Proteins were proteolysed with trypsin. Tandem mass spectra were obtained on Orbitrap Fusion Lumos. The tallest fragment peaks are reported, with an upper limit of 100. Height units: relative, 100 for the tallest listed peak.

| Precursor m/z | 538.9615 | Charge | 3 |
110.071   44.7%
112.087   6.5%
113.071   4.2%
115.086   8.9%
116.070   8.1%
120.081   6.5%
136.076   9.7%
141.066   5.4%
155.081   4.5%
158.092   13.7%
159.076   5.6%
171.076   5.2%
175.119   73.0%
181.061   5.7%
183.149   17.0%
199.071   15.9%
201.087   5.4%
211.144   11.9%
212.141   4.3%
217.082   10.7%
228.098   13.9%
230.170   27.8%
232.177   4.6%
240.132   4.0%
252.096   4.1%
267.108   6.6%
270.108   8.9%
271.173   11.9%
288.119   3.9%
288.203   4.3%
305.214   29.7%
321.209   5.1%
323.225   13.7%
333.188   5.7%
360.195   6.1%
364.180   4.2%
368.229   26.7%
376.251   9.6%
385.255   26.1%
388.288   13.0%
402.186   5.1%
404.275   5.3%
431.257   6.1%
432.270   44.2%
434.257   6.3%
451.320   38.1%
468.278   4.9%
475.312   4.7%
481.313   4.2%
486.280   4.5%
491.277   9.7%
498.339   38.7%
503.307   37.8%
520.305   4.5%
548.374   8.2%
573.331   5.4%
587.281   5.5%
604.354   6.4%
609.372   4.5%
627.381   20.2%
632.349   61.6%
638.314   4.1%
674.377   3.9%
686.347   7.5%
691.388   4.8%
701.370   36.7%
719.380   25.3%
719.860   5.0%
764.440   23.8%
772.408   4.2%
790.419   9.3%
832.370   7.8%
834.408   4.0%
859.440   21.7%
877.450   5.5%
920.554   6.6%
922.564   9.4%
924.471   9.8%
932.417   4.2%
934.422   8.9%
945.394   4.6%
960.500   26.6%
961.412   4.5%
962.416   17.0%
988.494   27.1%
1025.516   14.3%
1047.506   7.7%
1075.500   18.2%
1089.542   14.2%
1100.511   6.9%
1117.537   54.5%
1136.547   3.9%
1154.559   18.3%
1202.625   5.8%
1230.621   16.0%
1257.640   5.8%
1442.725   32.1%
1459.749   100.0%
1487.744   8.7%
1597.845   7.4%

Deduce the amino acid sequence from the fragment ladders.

Precursor (3+) at m/z 538.9615: neutral mass 1613.863 Da.

For the y series, read from the C-terminus and start from water plus a proton (19.018):
y1 175.119: +156.101 = R
y2 288.203: +113.084 = L/I
y3 385.255: +97.052 = P
y4 498.339: +113.084 = L/I
y5 627.381: +129.042 = E
y6 764.440: +137.059 = H
y7 924.471: +160.031 = C(+57.02)
y8 1025.516: +101.045 = T
y9 1154.559: +129.043 = E
Intact peptide (MH+) less the final y ion: 460.31 = R with the terminal +304.21

Beginning at a proton (1.007), read the b ions from the N-terminus:
b(n) 988.494: +987.487 = a stretch that the mass alone does not identify
b(n) 1117.537: +129.043 = E
b(n) 1230.621: +113.084 = L/I
Delta mass, final b ion to full peptide (MH+ minus water): 366.24 = a stretch that the mass alone does not identify

The spectrum is assigned to (tmtpro)-RETC(cam)HELPIR, calculated mass 1613.863 Da. The steps do not tell L from I, so the letters chosen there are not shown by the ladders.

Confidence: very high, 99%
Peak assignments:
- 110.071: imm H
- 112.087: imm R-NH3
- 158.092: y1-NH3
- 175.119: y1
- 271.173: y2-NH3
- 288.203: y2
- 305.214: cleaved tag
- 368.229: y3-NH3
- 385.255: y3
- 481.313: y4-NH3
- 498.339: y4
- 573.331: b2-NH3
- 609.372: y5-H2O
- 627.381: y5
- 674.377: b3-NH3
- 764.440: y6
- 834.408: b4-NH3
- 924.471: y7
- 960.500: a5
- 988.494: b5
- 1025.516: y8
- 1089.542: a6
- 1100.511: b6-NH3
- 1117.537: b6
- 1136.547: y9-H2O
- 1154.559: y9
- 1202.625: a7
- 1230.621: b7